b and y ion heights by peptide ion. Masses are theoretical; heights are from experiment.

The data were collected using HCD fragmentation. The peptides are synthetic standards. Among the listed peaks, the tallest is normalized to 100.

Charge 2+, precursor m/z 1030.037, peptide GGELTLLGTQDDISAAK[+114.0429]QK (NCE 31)
115.050	4	b2
147.113	2	y1
244.093	22	b3
275.171	10	y2
357.177	20	b4
458.225	28	b5
517.309	31	y3
571.309	31	b6
588.346	28	y4
659.383	18	y5
684.393	16	b7
688.344	2	y12++
741.414	4	b8
744.886	4	y13++
746.416	39	y6
801.428	5	y14++
842.462	2	b9
851.952	4	y15++
859.500	15	y7
974.527	21	y8
1089.553	22	y9
1200.574	10	b12
1217.612	16	y10
1313.658	2	b13
1318.660	22	y11
1375.681	100	y12
1471.728	6	b15
1488.765	33	y13
1601.849	9	y14
1702.897	4	y15

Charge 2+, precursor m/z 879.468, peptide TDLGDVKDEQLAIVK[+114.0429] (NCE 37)
217.082	17	b2
261.156	100	y1
330.166	5	b3
360.224	65	y2
387.187	3	b4
473.308	5	y3
487.227	2	b9++
502.214	15	b5
544.345	1	y4
551.257	4	b10++
601.283	9	b6
607.799	2	b11++
729.378	3	b7
844.405	8	b8
973.447	7	b9
1101.506	15	b10
1214.590	3	b11
1285.627	6	b12

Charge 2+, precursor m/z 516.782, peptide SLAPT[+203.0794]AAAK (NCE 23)
201.123	100	b2
272.160	44	b3
289.187	2	y3
360.224	2	y4
381.206	21	y6++
416.724	17	y7++
761.404	88	y6
832.441	66	y7

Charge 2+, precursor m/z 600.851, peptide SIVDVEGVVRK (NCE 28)
147.113	15	y1
201.123	100	b2
300.192	14	b3
303.214	7	y2
393.745	7	y7++
402.282	7	y3
415.219	30	b4
451.259	14	y8++
500.793	98	y9++
514.287	5	b5
527.798	4	b10++
557.335	10	y10++
558.372	43	y5
643.330	6	b6
687.415	61	y6
786.483	41	y7
901.510	84	y8
1000.579	93	y9
1054.589	6	b10

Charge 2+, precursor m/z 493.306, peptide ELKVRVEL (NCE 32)
132.102	25	y1
243.134	27	b2
313.703	2	b5++
360.213	6	y3
363.237	6	b6++
372.242	39	y6++
427.758	39	b7++
428.784	20	y7++
470.297	4	b4
516.314	46	y4
615.382	100	y5
626.398	2	b5
725.467	6	b6
743.477	91	y6
854.509	11	b7
856.561	3	y7

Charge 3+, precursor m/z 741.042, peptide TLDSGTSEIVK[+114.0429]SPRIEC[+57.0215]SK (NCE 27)
147.113	4	y1
215.139	21	b2
330.166	12	b3
417.198	4	b4
575.267	3	b6
609.817	6	y9++
659.351	9	y10++
715.893	10	y11++
780.414	11	y12++
823.930	26	y13++
874.454	13	y14++
889.456	8	y7
902.965	24	y15++
946.481	39	y16++
976.488	8	y8
1003.994	100	y17++
1218.626	7	y9

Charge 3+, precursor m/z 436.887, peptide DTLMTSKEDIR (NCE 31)
175.119	16	y1
217.082	19	b2
288.203	100	y2
330.687	6	y5++
374.203	12	y6++
403.230	8	y3
424.727	34	y7++
490.247	42	y8++
532.273	21	y4
546.790	27	y9++
562.254	1	b5
597.313	3	y10++
660.367	12	y5
747.400	27	y6
848.447	36	y7
979.488	5	y8

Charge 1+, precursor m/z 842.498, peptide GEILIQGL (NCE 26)
132.102	2	y1
187.071	2	b2
300.155	56	b3
317.182	24	y3
413.239	100	b4
430.266	17	y4
526.324	50	b5
543.350	7	y5
654.382	16	b6
656.434	3	y6
711.404	11	b7

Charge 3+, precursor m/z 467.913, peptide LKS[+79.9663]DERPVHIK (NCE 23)
147.113	5	y1
242.186	7	b2
260.197	4	y2
375.243	2	y6++
405.181	9	b6++
439.764	100	y7++
497.277	3	y8++
524.212	29	b4
571.771	12	b9++
580.777	28	y9++
593.377	6	y5
628.313	9	b10++
644.824	10	y10++

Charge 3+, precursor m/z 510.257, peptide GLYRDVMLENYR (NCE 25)
171.113	8	b2
175.119	6	y1
291.138	2	y4++
303.156	1	b5++
338.182	8	y2
347.680	20	y5++
352.690	9	b6++
413.200	7	y6++
418.210	7	b7++
452.225	50	y3
474.752	3	b8++
490.277	3	b4
581.268	100	y4
598.298	6	y9++
605.304	8	b5
679.830	72	y10++
694.352	81	y5
704.373	54	b6
825.392	14	y6
835.413	57	b7
948.497	7	b8

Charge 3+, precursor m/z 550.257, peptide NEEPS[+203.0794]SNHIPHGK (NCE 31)
147.113	7	y1
204.134	23	y2
244.093	97	b2
341.193	5	y3
373.135	45	b3
438.246	100	y4
551.330	8	y5
638.818	7	y10++